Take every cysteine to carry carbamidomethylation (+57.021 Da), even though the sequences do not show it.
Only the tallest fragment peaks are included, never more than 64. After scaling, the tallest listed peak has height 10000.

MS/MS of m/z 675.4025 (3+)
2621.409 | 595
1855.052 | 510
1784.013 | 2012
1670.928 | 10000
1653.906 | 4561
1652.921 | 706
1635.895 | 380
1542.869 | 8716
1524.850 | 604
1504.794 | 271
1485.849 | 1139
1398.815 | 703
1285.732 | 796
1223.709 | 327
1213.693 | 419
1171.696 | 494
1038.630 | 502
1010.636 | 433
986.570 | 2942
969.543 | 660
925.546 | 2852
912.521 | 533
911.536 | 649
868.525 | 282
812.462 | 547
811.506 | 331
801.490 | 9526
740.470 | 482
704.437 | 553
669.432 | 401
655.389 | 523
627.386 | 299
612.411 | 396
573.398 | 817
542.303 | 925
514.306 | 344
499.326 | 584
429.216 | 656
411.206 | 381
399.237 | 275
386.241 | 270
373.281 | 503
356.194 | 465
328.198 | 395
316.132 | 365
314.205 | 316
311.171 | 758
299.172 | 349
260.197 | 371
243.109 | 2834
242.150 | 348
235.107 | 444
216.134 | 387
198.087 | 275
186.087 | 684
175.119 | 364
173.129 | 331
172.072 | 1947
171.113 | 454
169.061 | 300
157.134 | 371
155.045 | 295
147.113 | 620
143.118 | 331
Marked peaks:
y7: 801.49
y9: 986.57
b11: 925.55
PMSLL internal: 542.30
y5: 573.40
AGG internal: 186.09
y9-NH3: 969.54
PMSL internal: 429.22
y8-H2O: 911.54
y1: 147.11
b5: 499.33
y6: 704.44
y8-NH3: 912.52
PMSLLL internal: 655.39
y3: 373.28
b12: 1038.63
b8: 740.47
GIGQ internal: 356.19
a12: 1010.64
y12: 1213.69
b7: 669.43
b6: 612.41
b2: 216.13
y2: 260.20
PMS internal: 316.13
IGQ internal: 299.17
LGA internal: 242.15
b9: 811.51
b14: 1223.71
SLL internal: 314.21
b10: 868.53
b4: 386.24
Interpretation: SKVAILGAAGGIGQPMSLLLK
Assignment confidence: almost certain, 99%
PTMs: none; Chemical formula: C91H162N24O25S; Theoretical neutral mass: 2023.1864 Da; Error: -0.3 ppm; Intensity explained: 41%; Specificity: one end was not made by the enzyme; Order taken from the database: S1-K2, V3-A4, G13-Q14, S17-L18

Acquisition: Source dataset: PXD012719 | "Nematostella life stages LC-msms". Material from Nematostella vectensis was analysed. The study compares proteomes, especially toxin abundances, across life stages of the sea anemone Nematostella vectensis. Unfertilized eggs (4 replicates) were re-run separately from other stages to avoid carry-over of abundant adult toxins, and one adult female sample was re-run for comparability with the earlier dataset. The peptides result from digestion with trypsin. These spectra were measured on Q Exactive. The peak lists were processed by MaxQuant, which moves fragments of known charge to their 1+ m/z.